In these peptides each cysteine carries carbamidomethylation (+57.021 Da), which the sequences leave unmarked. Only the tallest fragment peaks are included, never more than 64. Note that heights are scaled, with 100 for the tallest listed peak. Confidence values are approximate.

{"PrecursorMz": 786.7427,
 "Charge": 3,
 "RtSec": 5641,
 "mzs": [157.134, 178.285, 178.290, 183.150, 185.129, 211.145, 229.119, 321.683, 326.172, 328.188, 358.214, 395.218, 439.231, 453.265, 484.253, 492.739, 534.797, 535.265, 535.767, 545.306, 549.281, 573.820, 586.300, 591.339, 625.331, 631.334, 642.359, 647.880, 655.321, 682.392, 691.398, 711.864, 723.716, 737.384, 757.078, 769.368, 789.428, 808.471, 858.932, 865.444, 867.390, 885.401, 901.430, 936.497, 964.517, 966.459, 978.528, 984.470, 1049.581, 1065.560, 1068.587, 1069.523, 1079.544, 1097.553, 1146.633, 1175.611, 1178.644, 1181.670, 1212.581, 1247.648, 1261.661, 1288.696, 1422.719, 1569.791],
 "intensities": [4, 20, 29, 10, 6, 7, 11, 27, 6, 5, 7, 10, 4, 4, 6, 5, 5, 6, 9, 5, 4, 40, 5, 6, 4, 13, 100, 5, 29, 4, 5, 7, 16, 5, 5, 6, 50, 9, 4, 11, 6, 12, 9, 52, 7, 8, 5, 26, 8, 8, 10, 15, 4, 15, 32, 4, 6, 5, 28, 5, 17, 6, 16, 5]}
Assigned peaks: 545.31 = y6, 642.36 = y7 +P, 321.68 = y7++, 789.43 = y8 +F, 395.22 = y8++, 936.50 = y9 +F, 1049.58 = y10 +L, 1146.63 = y11 +P, 573.82 = y11++, 1261.66 = y12 +D, 631.33 = y12++, 185.13 = b2 +LA, 885.40 = b8, 984.47 = b9 +V, 1097.55 = b10 +I, 1212.58 = b11 +D, 1422.72 = b13 +PL, 1569.79 = b14 +F, 625.33 = y7-NH3, 867.39 = b8-H2O, 966.46 = b9-H2O, 1079.54 = b10-H2O, 157.13 = a2, 183.15 = PL-CO internal, 211.15 = PL internal, 229.12 = ID internal, 326.17 = IDP internal, 328.19 = VID internal, 358.21 = PLF internal, 439.23 = PGGNI internal
Top hit: LAFSTDSYVIDPLFFPGGNIGK
How sure: 90%
PTMs: none | Mass error: +5.1 ppm | Share of listed intensity explained: 65% | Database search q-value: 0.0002 | Taxon: Escherichia coli | Order taken from the database: L1-A2, F3-Y8, G17-K22

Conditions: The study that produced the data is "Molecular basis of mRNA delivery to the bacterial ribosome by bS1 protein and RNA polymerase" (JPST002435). The analysed material came from Escherichia coli. The sample: fraction: peptide SEC fraction 7. Enzyme used for proteolysis: trypsin. The fragmentation method was HCD, and the measurements were made on Orbitrap Fusion Lumos.